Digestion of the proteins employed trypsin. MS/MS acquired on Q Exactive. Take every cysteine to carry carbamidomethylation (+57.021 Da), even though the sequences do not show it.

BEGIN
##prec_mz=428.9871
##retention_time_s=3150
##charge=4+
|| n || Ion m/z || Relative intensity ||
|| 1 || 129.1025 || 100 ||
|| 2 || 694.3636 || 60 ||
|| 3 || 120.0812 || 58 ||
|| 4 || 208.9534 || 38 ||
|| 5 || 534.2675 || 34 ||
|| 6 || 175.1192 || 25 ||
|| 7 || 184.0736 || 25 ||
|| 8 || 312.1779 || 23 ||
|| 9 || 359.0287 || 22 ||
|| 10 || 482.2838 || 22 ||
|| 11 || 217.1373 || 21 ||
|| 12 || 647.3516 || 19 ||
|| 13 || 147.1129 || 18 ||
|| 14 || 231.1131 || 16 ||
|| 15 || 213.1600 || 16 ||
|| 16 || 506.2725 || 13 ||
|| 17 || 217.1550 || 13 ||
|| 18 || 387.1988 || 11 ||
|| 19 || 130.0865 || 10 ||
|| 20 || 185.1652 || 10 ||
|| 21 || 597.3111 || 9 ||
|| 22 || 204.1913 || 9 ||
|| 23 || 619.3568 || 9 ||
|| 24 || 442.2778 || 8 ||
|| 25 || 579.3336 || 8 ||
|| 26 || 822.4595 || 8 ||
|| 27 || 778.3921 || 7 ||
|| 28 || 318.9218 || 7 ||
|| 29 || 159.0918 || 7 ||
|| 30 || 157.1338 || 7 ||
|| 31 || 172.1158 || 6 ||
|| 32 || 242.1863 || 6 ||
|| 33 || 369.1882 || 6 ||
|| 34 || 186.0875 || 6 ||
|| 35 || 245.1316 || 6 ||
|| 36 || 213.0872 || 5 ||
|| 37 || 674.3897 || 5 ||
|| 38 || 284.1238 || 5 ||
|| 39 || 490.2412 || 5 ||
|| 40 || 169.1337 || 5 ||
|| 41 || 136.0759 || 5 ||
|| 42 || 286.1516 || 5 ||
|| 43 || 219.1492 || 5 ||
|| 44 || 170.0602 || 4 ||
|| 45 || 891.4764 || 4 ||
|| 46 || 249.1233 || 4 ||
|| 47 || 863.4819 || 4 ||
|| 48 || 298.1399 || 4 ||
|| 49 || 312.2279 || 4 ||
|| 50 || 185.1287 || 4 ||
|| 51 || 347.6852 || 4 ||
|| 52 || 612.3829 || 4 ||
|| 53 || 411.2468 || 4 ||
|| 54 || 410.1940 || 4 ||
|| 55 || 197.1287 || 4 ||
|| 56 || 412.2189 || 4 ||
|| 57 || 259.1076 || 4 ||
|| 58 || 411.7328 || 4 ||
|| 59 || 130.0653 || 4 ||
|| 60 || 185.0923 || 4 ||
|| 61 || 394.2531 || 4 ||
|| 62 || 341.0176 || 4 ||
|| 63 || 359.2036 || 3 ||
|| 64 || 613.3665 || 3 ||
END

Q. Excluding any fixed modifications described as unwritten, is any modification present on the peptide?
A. Nope.

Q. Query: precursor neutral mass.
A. Using (m/z − 1.00728) × 4, the mass is 1711.919 Da.

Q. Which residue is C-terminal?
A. R (arginine).

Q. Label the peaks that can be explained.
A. y(6) (694.3636) | imm F (120.0812) | b(4) (534.2675) | y(1) (175.1192) | y(2) (312.1779) | y(4) (482.2838) | b(5) (647.3516) | a(4) (506.2725) | b(3) (387.1988) | y(5) (597.3111) | a(5) (619.3568) | y(7) (822.4595) | b(6) (778.3921) | b(3)-H2O (369.1882) | internal PDA (284.1238) | b(2) (286.1516) | b(7) (891.4764) | a(7) (863.4819) | y(6)++ (347.6852) | y(3) (411.2468) | internal KPDA (412.2189) | y(7)++ (411.7328) | a(3) (359.2036)

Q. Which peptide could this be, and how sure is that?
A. ERTFLMIKPDAVHR, almost certain, 99%

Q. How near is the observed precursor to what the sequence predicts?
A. The expected m/z is 428.9871, making the error +0.1 ppm.

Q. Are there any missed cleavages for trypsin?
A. 1 found, after R2.